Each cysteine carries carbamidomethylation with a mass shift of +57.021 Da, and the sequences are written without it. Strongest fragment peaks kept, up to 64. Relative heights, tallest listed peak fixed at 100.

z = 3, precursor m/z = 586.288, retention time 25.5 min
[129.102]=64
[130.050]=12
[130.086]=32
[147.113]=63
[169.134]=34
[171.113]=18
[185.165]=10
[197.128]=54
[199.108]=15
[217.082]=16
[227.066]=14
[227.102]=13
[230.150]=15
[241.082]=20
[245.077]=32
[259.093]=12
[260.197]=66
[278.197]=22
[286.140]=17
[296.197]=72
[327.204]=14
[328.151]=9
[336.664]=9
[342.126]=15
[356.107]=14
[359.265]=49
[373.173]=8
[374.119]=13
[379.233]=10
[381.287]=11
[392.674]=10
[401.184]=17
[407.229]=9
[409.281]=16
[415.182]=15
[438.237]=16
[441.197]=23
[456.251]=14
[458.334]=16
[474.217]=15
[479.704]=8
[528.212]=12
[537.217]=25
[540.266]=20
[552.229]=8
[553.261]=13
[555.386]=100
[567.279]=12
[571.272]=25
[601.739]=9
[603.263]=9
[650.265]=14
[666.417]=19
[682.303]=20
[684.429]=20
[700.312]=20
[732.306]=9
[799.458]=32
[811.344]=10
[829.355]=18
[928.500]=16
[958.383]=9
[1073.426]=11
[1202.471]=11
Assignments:
y1 +K: 147.113
y2 +I: 260.197
y3 +V: 359.265
y4 +V: 458.334
y5 +P: 555.386
y5++: 278.197
y6 +E: 684.429
y7 +D: 799.458
y8 +E: 928.500
b2 +PT: 199.108
b3 +K: 327.204
b5 +ED: 571.272
b5++: 286.140
b6 +E: 700.312
b7 +E: 829.355
b7++: 415.182
b8++ +E: 479.704
b9 +D: 1073.426
b9++: 537.217
b10 +E: 1202.471
b10++: 601.739
b11++ +P: 650.265
y1-H2O: 129.102
y1-NH3: 130.086
y6-H2O: 666.417
b4-H2O: 438.237
b5-H2O: 553.261
b6-H2O: 682.303
b7-H2O: 811.344
b9-H2O++: 528.212
a2: 171.113
int(PV-CO): 169.134
int(PV): 197.128
int(ED-CO): 217.082
int(ED-H2O): 227.066
int(EP): 227.102
int(TK): 230.150
int(EE-H2O): 241.082
int(ED): 245.077
int(EE): 259.093
int(PVV): 296.197
int(EDE-H2O): 356.107
int(KED): 373.173
int(EDE): 374.119
int(PVVI): 409.281
int(DEPV): 441.197
int(TKED): 474.217
Match: PTKEDEEEDEPVVIK [0.99]
PTMs: none
Molecular formula: C75H121N17O31
Intensity explained: 86%
Cleavages seen: 12 of 14
Observed mass: 1755.842 Da

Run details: Sample conditions: run type: standard. Peptides were fragmented with HCD. The sample consists of synthetic peptides.